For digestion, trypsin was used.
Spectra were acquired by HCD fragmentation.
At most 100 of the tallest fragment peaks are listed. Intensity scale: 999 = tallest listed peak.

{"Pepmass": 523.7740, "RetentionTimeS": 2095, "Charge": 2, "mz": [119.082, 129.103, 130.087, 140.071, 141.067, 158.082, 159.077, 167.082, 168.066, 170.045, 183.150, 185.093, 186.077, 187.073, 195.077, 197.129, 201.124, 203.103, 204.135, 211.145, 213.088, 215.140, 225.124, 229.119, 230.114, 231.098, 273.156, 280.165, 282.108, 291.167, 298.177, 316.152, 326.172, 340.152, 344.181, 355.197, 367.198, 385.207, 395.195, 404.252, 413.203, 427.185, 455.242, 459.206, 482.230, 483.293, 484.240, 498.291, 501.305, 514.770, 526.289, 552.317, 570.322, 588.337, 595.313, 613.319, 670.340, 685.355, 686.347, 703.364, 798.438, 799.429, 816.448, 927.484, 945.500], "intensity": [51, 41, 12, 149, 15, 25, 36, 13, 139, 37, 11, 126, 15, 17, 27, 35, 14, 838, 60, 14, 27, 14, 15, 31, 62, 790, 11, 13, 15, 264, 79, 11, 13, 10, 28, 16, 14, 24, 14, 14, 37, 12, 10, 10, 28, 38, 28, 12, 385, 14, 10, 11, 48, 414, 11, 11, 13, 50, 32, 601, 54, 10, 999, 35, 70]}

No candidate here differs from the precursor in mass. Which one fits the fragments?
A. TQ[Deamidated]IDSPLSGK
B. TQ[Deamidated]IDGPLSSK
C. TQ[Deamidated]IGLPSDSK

A (TQ[Deamidated]IDSPLSGK). The b and y ions that match come to 11 for A, 7 for B and 5 for C.

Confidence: 99%
Peak assignments: 816.448 -> y8, 203.103 -> a2, 231.098 -> b2, 703.364 -> y7, 588.337 -> y6, 501.305 -> y5, 291.167 -> y3, 185.093 -> internal SP, 298.177 -> internal SPL, 945.500 -> y9, 204.135 -> y2, 798.438 -> y8-18, 685.355 -> y7-18, 570.322 -> y6-18, 129.103 -> y1-18, 483.293 -> y5-18, 413.203 -> internal IDSP, 927.484 -> y9-18, 229.119 -> internal ID, 344.181 -> b3, 213.088 -> b2-18, 385.207 -> internal SPLS, 355.197 -> internal PLSG, 404.252 -> y4, 211.145 -> internal PL, 201.124 -> internal LS, 514.770 -> prec-18^2, 280.165 -> internal SPL-18, 167.082 -> internal SP-18, 326.172 -> b3-18, 130.087 -> y1-17, 273.156 -> y3-18, 183.150 -> internal PL-28, 316.152 -> internal IDS, 459.206 -> b4, 799.429 -> y8-17